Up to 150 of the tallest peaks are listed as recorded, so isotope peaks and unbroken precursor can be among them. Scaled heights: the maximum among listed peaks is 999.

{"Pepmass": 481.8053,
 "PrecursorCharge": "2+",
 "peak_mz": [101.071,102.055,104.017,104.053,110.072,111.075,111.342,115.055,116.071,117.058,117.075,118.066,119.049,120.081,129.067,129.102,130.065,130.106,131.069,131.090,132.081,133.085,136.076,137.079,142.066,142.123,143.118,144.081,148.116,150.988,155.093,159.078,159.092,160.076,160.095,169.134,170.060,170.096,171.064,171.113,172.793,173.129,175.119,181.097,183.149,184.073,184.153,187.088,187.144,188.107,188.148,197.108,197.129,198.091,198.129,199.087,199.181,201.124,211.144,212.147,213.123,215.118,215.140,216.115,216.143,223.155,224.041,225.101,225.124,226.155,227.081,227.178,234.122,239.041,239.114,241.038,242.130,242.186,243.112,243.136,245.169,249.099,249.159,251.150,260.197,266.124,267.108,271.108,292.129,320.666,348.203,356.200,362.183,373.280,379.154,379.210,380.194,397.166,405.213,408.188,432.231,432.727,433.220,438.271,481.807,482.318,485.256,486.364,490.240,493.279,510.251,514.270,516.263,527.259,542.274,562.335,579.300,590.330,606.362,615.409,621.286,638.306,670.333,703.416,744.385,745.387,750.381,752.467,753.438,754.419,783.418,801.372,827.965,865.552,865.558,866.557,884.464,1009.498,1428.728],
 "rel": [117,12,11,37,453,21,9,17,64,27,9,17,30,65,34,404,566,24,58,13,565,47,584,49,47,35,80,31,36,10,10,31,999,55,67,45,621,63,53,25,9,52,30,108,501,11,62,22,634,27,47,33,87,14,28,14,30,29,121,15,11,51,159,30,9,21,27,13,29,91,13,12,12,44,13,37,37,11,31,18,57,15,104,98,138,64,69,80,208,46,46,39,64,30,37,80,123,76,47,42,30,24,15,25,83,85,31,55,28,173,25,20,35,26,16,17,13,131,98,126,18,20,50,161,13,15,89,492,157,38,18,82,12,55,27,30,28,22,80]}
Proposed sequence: PLHELLLK, probability 99%
Modified residues: none
Chemical formula: C46H79N11O11
Theoretical neutral mass: 961.5961 Da
Mass error: -0.0 ppm
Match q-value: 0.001
From protein: Lactate utilization protein B (lutB, O07021)
Precursor neutral mass: 961.596 Da
Peak identities:
* 102.055 = imm. E
* 110.072 = imm. H
* 111.075 = imm. H isotope
* 129.102 = y1-H2O
* 130.106 = y1-H2O isotope
* 183.149 = a2
* 184.153 = a2 isotope
* 211.144 = b2
* 212.147 = b2 isotope
* 242.186 = y2-H2O
* 260.197 = y2
* 348.203 = b3
* 362.183 = internal LHE-H2O
* 373.280 = y3
* 380.194 = internal LHE
* 481.807 = parent++
* 486.364 = y4
* 493.279 = internal LHEL
* 562.335 = a5
* 590.330 = b5
* 615.409 = y5
* 703.416 = b6
* 752.467 = y6
* 865.552 = y7
* 866.557 = y7 isotope

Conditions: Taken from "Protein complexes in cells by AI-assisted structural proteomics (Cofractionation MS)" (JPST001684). The sample comes from Bacillus subtilis subsp. subtilis str. 168. Conditions of this sample: strain: 168. enzyme=trypsin. Acquisition was done on Q Exactive.